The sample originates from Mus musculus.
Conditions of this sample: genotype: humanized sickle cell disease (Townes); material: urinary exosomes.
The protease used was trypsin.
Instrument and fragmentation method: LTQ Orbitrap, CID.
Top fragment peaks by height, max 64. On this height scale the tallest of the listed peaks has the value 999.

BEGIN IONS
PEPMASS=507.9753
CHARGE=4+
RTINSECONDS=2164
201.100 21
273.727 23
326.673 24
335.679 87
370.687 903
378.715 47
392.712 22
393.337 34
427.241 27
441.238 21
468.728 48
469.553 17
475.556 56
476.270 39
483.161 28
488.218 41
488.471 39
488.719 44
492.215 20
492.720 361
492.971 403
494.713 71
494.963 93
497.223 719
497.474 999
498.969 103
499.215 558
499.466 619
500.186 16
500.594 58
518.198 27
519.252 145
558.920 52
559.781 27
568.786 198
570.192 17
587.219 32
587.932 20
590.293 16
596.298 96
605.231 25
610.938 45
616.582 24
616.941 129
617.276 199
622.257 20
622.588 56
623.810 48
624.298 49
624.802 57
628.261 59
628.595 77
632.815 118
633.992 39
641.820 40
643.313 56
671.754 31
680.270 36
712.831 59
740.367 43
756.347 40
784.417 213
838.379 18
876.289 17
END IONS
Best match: [Carbamyl]-HSSYSC[Carbamidomethyl]QVTHEGHTVEK
Est. probability: 70%
Fragment matches:
- y(4), 476.270
- y(6)++ +GH, 335.679
- y(8)++ +HE, 468.728
- y(9)++ +T, 519.252
- y(10)++ +V, 568.786
- y(11)++ +Q, 632.815
- y(12)++ +C[Carbamidomethyl], 712.831
- y(12)+++, 475.556
- y(13)++ +S, 756.347
- y(14)+++ +Y, 558.920
- y(15)+++ +S, 587.932
- y(16)+++ +S, 616.941
- b(4), 518.198
- b(5) +S, 605.231
- b(11)++, 680.270
- b(16)+++, 628.261
- y(5)-NH3, 596.298
- y(6)-H2O++, 326.673
- y(10)-H2O++, 559.781
- y(11)-H2O++, 623.810
- y(11)-NH3++, 624.298
- b(4)-H2O, 500.186
- b(5)-H2O, 587.219
- b(7)-NH3, 876.289
- b(11)-NH3++, 671.754
- y(16)+++ 13C, 617.276
- y(11)-NH3++ 13C, 624.802
- b(16)+++ 13C, 628.595